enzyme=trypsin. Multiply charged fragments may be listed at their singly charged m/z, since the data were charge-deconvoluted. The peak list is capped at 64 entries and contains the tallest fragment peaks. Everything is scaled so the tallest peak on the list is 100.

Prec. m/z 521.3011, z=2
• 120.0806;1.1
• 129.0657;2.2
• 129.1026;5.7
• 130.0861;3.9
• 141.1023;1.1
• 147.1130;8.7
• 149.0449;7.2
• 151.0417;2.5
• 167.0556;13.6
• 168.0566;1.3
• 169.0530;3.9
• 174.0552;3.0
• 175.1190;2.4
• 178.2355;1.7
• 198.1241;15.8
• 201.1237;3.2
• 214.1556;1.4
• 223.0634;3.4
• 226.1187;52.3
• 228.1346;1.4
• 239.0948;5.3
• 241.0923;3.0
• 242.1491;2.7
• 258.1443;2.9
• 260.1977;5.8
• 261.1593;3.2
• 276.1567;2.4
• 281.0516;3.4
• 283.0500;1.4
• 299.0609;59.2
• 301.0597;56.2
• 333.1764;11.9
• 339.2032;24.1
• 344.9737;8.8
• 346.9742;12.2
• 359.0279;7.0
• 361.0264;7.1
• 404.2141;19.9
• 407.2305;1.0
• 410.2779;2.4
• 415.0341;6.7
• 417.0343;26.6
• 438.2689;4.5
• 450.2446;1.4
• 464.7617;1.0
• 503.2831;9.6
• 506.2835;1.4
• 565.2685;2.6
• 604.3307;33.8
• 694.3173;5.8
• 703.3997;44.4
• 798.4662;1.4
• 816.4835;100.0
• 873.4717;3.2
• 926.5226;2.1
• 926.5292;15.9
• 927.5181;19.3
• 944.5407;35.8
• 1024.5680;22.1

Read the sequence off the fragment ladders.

The precursor ion (m/z 521.3011, charge 2+) has a neutral mass of 1040.588 Da.

y ions: C-terminus first, starting mass water plus a proton (19.018):
y1 147.1130: +128.0952 = K
y2 276.1567: +129.0437 = E
y3 333.1764: +57.0197 = G
y4 404.2141: +71.0377 = A
y5 503.2831: +99.0690 = V
y6 604.3307: +101.0476 = T
y7 703.3997: +99.0690 = V
y8 816.4835: +113.0838 = L/I
y9 944.5407: +128.0572 = Q
Difference between MH+ and the last y ion: 97.05 = P

Starting from a proton (1.007), the b series reads from the N-terminus:
b2 226.1187: +225.1114 = maybe P + Q; order not shown
b3 339.2032: +113.0845 = L/I
b4 438.2689: +99.0657 = V

Assigned peptide PQLVTVAGEK, theoretical mass 1040.587 Da. The mass differences alone cannot distinguish L from I.

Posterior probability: 99%
Fragment ions: {"129.0657": "AG internal", "129.1026": "y1-H2O", "130.0861": "y1-NH3", "147.1130": "y1", "198.1241": "a2", "201.1237": "VT internal", "214.1556": "QL-CO internal", "226.1187": "b2", "228.1346": "VAG internal", "242.1491": "QL internal", "258.1443": "y2-H2O", "276.1567": "y2", "333.1764": "y3", "339.2032": "b3", "404.2141": "y4", "410.2779": "a4", "438.2689": "b4", "503.2831": "y5", "604.3307": "y6", "703.3997": "y7", "798.4662": "y8-H2O", "816.4835": "y8", "926.5292": "y9-H2O", "927.5181": "y9-NH3", "944.5407": "y9"}